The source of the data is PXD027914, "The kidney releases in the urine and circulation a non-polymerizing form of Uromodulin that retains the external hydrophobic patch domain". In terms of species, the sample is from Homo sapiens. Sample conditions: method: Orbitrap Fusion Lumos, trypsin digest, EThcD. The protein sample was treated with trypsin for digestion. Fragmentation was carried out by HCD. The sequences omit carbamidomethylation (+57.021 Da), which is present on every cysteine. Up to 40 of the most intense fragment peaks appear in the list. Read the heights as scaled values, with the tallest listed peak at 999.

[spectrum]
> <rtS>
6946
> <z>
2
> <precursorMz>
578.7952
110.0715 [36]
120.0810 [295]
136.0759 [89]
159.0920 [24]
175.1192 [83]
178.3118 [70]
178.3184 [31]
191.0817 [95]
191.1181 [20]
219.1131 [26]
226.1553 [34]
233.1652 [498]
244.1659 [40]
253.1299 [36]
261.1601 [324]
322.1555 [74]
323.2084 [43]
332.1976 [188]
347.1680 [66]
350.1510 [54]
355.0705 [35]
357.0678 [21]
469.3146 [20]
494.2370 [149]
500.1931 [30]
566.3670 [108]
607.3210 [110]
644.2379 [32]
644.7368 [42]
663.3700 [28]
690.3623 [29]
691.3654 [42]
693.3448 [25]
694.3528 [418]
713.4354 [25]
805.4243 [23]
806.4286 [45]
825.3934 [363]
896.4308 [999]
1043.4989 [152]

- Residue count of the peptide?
  A total of 10 residues.

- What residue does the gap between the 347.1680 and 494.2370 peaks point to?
  The gap equals 147.0690 and corresponds to phenylalanine (F), which has a residue mass of 147.0684.

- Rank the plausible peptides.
  * LFAMSLFGDR | near certain

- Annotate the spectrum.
  - imm(F), 120.0810
- y1, 175.1192
- int FA-CO, 191.1181
- int FA, 219.1131
- a2, 233.1652
- b2, 261.1601
- b3, 332.1976
- y3, 347.1680
- int FAM, 350.1510
- y4, 494.2370
- y5, 607.3210
- y6, 694.3528
- y7, 825.3934
- y8, 896.4308
- y9, 1043.4989

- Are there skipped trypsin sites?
  None were missed.